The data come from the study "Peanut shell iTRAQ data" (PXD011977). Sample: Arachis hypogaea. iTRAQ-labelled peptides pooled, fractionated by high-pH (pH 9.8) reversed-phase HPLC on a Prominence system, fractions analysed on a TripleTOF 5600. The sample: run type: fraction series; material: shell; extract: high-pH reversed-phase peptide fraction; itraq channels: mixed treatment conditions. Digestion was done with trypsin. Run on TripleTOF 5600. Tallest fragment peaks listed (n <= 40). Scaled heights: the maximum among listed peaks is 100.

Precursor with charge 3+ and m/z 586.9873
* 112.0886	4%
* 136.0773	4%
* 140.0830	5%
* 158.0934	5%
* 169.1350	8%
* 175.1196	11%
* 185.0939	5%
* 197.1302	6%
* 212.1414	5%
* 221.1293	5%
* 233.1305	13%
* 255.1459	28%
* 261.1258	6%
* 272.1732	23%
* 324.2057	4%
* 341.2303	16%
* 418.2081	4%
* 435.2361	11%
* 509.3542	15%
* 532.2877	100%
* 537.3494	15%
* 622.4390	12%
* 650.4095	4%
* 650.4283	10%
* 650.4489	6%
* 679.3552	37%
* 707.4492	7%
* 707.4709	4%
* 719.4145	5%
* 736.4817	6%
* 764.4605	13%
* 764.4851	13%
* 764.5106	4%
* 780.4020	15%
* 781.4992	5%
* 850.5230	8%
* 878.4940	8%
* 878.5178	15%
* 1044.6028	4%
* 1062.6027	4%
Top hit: LARPVLGGNTTFPYPR (99%)
PTMs: none
Calculated monoisotopic mass: 1757.9577 Da
Precursor error: -10.0 ppm
Intensity explained: 80%
Observed mass: 1757.940 Da
Order taken from the database: L1-R3, P4-V5
Explained peaks: imm Y at 136.08, y1-NH3+ at 158.09, internal-PV-CO at 169.14, y1+ at 175.12, internal-PV at 197.13, y2-NH3+ at 255.15, y2+ at 272.17, b3-NH3+ at 324.21, b3+ at 341.23, y3-NH3+ at 418.21, y3+ at 435.24, a5+ at 509.35, y4+ at 532.29, b5+ at 537.35, a6+ at 622.44, b6+ at 650.43, y5+ at 679.36, b7+ at 707.45, a8+ at 736.48, b8+ at 764.49, y6+ at 780.40, a9+ at 850.52, b9+ at 878.52, b11-H2O+ at 1062.60